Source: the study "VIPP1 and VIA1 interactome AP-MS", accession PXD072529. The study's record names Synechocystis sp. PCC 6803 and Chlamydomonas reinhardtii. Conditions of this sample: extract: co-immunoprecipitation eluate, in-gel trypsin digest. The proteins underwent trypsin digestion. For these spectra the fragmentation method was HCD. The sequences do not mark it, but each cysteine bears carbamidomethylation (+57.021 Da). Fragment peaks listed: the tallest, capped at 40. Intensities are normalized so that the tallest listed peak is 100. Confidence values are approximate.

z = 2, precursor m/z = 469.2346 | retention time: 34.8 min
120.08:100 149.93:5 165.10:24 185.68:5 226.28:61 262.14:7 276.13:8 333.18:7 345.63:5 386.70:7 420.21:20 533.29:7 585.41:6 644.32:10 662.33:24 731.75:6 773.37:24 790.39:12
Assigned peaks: 262.14 y2+ +DK | 333.18 y3+ +A | 420.21 y4+ +S | 533.29 y5+ +L | 662.33 y6+ +E | 790.39 y7+ +Q | 276.13 b2+ +FQ | 644.32 y6-H2O+ | 773.37 y7-NH3+ | 386.70 y7-H2O++ | 120.08 immonium F
Candidate sequences:
- FQELSADK [very high]
PTMs: none; Chemical formula: C41H64N10O15; Matched intensity: 67%; Bond coverage: 6 of 7; Observed mass: 936.455 Da; Residues whose order the peaks leave open: D7-K8